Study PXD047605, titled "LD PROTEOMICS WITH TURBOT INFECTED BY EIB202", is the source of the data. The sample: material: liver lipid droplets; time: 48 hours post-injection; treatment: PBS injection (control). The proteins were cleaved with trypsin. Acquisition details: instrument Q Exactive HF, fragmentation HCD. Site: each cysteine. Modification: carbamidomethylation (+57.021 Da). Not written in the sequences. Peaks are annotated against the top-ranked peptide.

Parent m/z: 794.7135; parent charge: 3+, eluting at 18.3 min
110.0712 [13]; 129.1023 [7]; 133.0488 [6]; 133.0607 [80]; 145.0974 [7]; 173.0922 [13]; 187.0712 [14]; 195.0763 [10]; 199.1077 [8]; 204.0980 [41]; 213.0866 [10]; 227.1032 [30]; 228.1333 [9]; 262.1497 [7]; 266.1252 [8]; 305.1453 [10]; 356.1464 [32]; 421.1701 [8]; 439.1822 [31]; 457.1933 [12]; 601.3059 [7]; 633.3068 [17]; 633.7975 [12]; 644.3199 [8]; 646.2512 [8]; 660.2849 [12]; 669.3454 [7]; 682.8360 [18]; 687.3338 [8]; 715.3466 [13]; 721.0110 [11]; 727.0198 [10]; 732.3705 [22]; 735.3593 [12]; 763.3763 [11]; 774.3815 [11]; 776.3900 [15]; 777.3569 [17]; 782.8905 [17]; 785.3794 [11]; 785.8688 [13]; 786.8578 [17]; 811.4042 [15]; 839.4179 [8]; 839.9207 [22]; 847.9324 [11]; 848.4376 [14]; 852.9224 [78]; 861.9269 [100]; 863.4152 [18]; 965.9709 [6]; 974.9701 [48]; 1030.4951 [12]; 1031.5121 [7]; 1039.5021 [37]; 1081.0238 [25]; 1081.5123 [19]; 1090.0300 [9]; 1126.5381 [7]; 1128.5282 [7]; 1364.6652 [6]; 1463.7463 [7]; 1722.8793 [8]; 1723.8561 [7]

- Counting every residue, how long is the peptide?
  A total of 23 residues.

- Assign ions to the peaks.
  m/z 133.0607: y1
m/z 204.0980: y2
m/z 305.1453: y3
m/z 660.2849: y6
m/z 228.1333: b3
m/z 646.2512: b6
m/z 1128.5282: b11
m/z 633.3068: b12 2+
m/z 1364.6652: b13
m/z 682.8360: b13 2+
m/z 1463.7463: b14
m/z 732.3705: b14 2+
m/z 782.8905: b15 2+
m/z 811.4042: b16 2+
m/z 861.9269: b17 2+
m/z 974.9701: b19 2+
m/z 1039.5021: b20 2+
m/z 1090.0300: b21 2+
m/z 187.0712: y2-NH3
m/z 774.3815: b15-NH3 2+
m/z 852.9224: b17-H2O 2+
m/z 965.9709: b19-H2O 2+
m/z 1030.4951: b20-H2O 2+
m/z 1081.0238: b21-H2O 2+
m/z 1081.5123: b21-NH3 2+
m/z 145.0974: int(TA-CO)
m/z 173.0922: int(TA)
m/z 199.1077: int(PT)
m/z 227.1032: int(PE)
m/z 356.1464: int(PEE)
m/z 457.1933: int(TPEE)
m/z 110.0712: Imm-H

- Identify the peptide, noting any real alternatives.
  1) GAVEECKPTGVHVVTGTPEETAN (prob. 99%)

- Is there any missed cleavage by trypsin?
  Zero.

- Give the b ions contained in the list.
  b3, b6, b11, b12, b13, b14, b15, b16, b17, b19, b20 and b21.